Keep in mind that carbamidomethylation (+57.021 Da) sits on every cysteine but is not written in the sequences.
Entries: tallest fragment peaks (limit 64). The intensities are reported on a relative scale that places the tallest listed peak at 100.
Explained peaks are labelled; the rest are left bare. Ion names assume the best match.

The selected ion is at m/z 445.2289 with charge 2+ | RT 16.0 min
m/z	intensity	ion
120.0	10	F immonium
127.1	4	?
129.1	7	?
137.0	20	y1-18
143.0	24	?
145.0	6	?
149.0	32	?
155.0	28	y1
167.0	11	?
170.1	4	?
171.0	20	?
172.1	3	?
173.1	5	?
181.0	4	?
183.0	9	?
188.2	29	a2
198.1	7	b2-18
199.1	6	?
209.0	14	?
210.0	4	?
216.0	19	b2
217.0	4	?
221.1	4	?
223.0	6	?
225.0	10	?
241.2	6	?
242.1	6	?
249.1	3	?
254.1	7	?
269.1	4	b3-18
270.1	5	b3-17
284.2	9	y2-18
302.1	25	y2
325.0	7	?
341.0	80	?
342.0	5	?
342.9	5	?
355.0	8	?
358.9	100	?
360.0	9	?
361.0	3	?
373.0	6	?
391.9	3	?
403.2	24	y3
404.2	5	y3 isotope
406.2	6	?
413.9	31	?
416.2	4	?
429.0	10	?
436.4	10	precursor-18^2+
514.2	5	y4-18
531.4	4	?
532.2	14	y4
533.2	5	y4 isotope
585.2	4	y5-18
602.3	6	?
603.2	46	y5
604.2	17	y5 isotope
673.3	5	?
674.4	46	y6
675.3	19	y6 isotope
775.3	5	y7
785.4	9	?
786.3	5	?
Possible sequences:
* NTAAETFK[+8.0142] 0.99
Calculated mass: 888.4432 Da
Error: +0.0 ppm
Share of listed intensity explained: 42%
Bonds covered: 7 of 7
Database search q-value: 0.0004
Neutral mass: 888.443 Da

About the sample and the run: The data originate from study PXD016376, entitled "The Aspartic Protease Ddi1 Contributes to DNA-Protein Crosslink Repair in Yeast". The sample analysed here came from Saccharomyces cerevisiae. Experimental condition: material: chromatin fraction. Protein digestion was performed with trypsin. The fragmentation method was HCD, and the measurements were made on Orbitrap Fusion. Fragment masses are of low resolution, good to about 0.5 m/z.